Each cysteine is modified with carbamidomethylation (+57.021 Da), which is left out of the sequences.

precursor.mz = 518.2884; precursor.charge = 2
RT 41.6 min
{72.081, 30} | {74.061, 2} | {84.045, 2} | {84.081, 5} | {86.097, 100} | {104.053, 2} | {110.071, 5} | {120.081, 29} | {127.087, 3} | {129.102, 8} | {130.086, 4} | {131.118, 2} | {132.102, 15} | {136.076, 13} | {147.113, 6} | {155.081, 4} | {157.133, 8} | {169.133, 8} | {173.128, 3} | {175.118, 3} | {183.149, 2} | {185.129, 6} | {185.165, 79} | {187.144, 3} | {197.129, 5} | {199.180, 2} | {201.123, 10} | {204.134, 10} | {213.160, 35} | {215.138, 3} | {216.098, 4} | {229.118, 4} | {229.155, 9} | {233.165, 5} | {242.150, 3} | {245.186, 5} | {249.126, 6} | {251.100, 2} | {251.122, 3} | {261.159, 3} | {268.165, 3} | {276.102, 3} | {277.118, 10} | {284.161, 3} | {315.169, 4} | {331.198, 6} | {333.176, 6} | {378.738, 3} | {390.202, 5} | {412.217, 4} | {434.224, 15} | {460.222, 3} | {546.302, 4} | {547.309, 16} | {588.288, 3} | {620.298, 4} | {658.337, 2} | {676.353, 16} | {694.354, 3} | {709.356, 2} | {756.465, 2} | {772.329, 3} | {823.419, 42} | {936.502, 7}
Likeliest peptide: VLFEITEGK
Confidence: 0.99
Lower-ranked matches: n/a
Molecular formula: C48H78N10O15; Theoretical neutral mass: 1034.5648 Da; Error: -2.5 ppm; Matched intensity: 73%; Backbone bonds with an ion: 8 of 8; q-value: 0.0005; Precursor neutral mass: 1034.562 Da
Explained peaks:
ion	m/z
y1	147.113
y2	204.134
y3	333.176
y4	434.224
y5	547.309
y6	676.353
y7	823.419
y7^2	412.217
y8	936.502
b2	213.160
y1-H2O	129.102
y1-NH3	130.086
y3-H2O	315.169
y6-H2O	658.337
a2	185.165
int(IT-CO)	187.144
int(IT-H2O)	197.129
int(IT)	215.138
int(LF-CO)	233.165
int(LF)	261.159
int(FE)	277.118
int(LFE)	390.202
imm V	72.081
imm T	74.061
imm E-H2O	84.045
imm K-NH3	84.081
imm L/I	86.097
imm F	120.081

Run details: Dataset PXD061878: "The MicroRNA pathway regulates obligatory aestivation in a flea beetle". Species of origin: Psylliodes chrysocephalus. The sample: material: whole body, adult females (pool of 4). The enzyme used for digestion was trypsin. Instrument and fragmentation method: Q Exactive, HCD.